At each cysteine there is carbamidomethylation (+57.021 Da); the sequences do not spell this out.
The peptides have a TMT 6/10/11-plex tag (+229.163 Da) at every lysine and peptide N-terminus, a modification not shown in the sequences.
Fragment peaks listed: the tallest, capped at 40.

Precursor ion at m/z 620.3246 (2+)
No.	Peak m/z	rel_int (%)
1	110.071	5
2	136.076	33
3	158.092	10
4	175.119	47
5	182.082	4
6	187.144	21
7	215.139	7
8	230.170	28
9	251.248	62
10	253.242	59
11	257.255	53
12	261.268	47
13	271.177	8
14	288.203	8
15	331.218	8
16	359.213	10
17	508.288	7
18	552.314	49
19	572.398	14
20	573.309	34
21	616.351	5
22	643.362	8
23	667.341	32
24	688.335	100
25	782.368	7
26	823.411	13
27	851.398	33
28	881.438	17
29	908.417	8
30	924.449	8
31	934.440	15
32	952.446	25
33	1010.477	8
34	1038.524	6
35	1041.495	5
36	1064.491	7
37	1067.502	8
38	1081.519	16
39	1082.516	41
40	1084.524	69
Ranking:
1. EVDDYTIR 99%
Modifications: only the fixed ones
Molecular formula: C51[13C]4H87N12[15N]O19
Calculated mass: 1238.6346 Da
Precursor mass error: +0.1 ppm
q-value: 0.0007
From protein: Rootletin (MGAL_10B030738, A0A8B6DTX0)
Protein positions: 56-63
Organism: Mytilus galloprovincialis
Neutral mass: 1238.635 Da
Peaks accounted for: 136.08 [immonium Y], 158.09 [y1-17], 175.12 [y1], 187.14 [internal-TI-28], 215.14 [internal-TI], 230.17 [intact tag], 271.18 [y2-17], 288.20 [y2], 331.22 [a1], 359.21 [b1], 552.31 [y4], 573.31 [b3], 667.34 [y5], 688.34 [b4], 782.37 [y6], 851.40 [b5], 881.44 [y7], 924.45 [a6], 934.44 [b6-18], 952.45 [b6]

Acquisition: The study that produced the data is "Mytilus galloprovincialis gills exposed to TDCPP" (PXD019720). The sample was obtained from Mytilus galloprovincialis. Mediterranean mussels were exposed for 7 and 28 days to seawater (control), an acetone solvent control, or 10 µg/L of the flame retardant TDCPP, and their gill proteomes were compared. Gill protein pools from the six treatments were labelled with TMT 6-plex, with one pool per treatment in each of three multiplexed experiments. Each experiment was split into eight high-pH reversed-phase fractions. Conditions of this sample: run type: fraction series; material: gills; mixed conditions: control, solvent control (acetone) and TDCPP 10 µg/L at 7 and 28 days; extract: high pH reversed-phase peptide fraction; fraction: fraction 1. Proteins were cut into peptides with trypsin. What were the spectra measured on? LTQ Orbitrap Elite.